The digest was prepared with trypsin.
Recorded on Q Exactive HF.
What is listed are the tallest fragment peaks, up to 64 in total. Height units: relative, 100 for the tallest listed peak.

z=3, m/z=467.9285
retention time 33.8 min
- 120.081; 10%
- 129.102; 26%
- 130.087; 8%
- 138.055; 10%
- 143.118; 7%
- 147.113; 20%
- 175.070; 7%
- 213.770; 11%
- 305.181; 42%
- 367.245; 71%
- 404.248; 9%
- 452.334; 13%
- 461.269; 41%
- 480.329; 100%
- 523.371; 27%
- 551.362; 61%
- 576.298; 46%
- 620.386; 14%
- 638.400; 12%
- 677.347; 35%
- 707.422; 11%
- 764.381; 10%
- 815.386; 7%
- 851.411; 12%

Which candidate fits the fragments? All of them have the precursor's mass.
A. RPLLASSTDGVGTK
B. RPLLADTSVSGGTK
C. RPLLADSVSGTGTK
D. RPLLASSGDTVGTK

A = RPLLASSTDGVGTK. b and y ion matches: 12 for A, 6 for B, 6 for C and 10 for D.

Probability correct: 0.99
Peak labels:
129.102: y1-H2O
130.087: y1-NH3
147.113: y1
175.070: internal SS
305.181: y3
367.245: b3
404.248: y4
452.334: a4
461.269: y5
480.329: b4
523.371: a5
551.362: b5
576.298: y6
620.386: b6-H2O
638.400: b6
677.347: y7
707.422: b7-H2O
764.381: y8
851.411: y9